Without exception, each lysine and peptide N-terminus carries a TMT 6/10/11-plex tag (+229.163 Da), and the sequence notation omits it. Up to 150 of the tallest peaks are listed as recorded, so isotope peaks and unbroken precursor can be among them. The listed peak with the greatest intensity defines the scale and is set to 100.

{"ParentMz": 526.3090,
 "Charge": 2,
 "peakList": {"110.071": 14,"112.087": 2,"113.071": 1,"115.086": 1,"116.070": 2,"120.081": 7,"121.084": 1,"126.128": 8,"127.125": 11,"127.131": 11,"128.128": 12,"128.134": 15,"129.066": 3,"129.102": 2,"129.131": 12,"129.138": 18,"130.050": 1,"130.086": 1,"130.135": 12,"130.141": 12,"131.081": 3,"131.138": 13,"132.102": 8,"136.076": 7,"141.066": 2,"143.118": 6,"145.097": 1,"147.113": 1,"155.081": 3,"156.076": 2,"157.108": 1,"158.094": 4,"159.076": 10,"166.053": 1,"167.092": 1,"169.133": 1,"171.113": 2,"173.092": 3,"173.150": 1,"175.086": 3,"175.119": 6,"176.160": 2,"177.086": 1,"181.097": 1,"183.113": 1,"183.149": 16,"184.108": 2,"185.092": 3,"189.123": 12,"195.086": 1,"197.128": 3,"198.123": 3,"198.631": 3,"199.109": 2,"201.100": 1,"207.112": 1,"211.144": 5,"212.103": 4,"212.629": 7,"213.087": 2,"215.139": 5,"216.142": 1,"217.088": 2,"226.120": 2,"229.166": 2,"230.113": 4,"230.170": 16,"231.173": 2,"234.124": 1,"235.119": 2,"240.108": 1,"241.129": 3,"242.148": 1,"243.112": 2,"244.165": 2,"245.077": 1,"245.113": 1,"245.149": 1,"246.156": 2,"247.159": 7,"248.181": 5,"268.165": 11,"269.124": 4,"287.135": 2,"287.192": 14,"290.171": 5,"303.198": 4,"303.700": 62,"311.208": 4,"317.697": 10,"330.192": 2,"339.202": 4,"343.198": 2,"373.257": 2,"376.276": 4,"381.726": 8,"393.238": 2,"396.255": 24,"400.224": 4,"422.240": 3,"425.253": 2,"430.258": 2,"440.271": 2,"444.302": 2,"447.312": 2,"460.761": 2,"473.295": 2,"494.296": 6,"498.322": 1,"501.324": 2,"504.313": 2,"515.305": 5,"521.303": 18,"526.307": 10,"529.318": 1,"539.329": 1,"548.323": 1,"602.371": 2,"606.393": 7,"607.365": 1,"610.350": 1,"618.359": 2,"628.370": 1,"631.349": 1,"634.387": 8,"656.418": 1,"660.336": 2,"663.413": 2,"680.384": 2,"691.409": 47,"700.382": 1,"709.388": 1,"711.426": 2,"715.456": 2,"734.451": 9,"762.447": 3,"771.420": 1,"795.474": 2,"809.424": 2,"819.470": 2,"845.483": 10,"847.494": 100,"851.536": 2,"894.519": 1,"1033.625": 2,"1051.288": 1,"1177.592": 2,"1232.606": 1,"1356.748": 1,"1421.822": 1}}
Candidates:
1. GHPLGATGL - 0.99
Modifications: only the fixed ones; Calculated mass: 1050.6025 Da; Share of listed intensity explained: 47%; Termini: one end was not made by the enzyme
Peak annotations: 110.071 [immonium H], 126.128 [reporter], 127.125 [reporter], 127.131 [reporter], 128.128 [reporter], 128.134 [reporter], 129.131 [reporter], 129.138 [reporter], 130.135 [reporter], 130.141 [reporter], 131.138 [reporter], 132.102 [y1], 171.113 [y2-H2O], 189.123 [y2], 212.103 [internal GAT-H2O], 230.113 [internal GAT], 230.170 [whole tag], 231.173 [whole tag isotope], 242.148 [internal LGA], 268.165 [internal PLG], 287.135 [internal GATG], 287.192 [b1], 290.171 [y3], 317.697 [b4^2+], 339.202 [internal PLGA], 343.198 [y4-H2O], 381.726 [b6^2+], 396.255 [a2], 460.761 [b8^2+], 521.303 [b3], 526.307 [parent^2+], 606.393 [a4], 610.350 [y7-H2O], 628.370 [y7], 634.387 [b4], 663.413 [a5], 691.409 [b5], 734.451 [a6], 762.447 [b6], 845.483 [b7-H2O]

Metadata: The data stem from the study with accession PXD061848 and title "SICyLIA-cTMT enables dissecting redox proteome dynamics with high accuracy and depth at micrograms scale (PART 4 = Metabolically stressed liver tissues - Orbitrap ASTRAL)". The sample material stems from Mus musculus. Sample conditions: material: liver; mixed tmt channels: wild type and ob/ob liver. Protease used: trypsin. MS instrument: Orbitrap Astral. Charge deconvolution was applied to those fragments whose charge was readable.